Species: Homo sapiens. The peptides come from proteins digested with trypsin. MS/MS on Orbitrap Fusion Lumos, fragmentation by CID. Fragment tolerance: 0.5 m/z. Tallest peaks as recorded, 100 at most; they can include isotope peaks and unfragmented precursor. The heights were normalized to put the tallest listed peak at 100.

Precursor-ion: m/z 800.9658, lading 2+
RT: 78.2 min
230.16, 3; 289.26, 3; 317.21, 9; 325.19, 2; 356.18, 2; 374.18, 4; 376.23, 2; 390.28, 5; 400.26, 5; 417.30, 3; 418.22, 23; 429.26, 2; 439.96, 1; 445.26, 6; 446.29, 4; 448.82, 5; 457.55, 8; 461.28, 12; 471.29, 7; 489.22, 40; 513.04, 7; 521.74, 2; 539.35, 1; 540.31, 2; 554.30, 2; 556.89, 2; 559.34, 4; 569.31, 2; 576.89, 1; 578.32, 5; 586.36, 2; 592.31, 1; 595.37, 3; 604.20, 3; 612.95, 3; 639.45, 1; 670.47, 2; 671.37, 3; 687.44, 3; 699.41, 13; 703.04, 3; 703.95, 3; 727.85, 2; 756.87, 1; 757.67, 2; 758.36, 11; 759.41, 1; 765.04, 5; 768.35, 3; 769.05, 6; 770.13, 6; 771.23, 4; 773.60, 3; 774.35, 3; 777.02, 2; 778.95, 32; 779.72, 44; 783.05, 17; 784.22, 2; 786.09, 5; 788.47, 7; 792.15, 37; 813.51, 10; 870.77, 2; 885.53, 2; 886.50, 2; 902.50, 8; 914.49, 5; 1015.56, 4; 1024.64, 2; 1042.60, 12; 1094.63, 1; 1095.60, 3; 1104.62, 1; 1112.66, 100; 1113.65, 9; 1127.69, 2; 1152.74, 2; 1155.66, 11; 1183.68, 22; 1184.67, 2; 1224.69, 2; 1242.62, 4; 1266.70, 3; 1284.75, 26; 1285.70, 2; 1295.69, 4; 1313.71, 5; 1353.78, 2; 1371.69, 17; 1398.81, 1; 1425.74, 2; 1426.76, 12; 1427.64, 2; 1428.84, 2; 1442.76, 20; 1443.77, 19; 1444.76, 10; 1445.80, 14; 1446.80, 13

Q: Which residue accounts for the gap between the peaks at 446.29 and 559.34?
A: A residue mass of 113.08, that of leucine or isoleucine (L/I), matches the observed gap of 113.05.

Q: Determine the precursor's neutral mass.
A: 1599.917 Da, i.e. (m/z − 1.00728) × 2.

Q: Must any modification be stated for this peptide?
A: Modified: yes (a TMT 6/10/11-plex tag on the N-terminus).

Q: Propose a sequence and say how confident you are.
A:
1. [TMT6plex]-STAPLNTQISALR - 99%

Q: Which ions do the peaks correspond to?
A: 1112.66 y10 | 489.22 b3 | 792.15 precursor-H2O^2+ | 1284.75 y12 | 418.22 b2 | 1183.68 y11 | 699.41 b5 | 1042.60 b8 | 1426.76 b12 | 461.28 a3 | 1155.66 b9 | 813.51 b6 | 1113.65 y10 13C | 317.21 b1 | 902.50 y8 | 788.47 y7 | 471.29 b3-H2O | 1313.71 b11 | 914.49 b7 | 390.28 a2 | 400.26 b2-H2O | 1242.62 b10 | 446.29 y4 | 559.34 y5 | 1295.69 b11-H2O | 1015.56 y9 | 671.37 a5 | 687.44 y6 | 289.26 a1 | 1095.60 y10-NH3 | 1266.70 y12-H2O | 429.26 y4-NH3 | 1427.64 b12 13C | 670.47 y6-NH3 | 1184.67 y11 13C

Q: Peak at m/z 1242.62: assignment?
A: Identity of m/z 1242.62: b10 - the first 10 residues (STAPLNTQIS), charge 1+.

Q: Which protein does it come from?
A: B-cell CLL/lymphoma 9 protein (BCL9, O00512), residues 216 to 228.

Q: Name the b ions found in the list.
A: b1, b2, b3, b5, b6, b7, b8, b9, b10, b11 and b12.

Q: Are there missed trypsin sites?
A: Zero missed sites.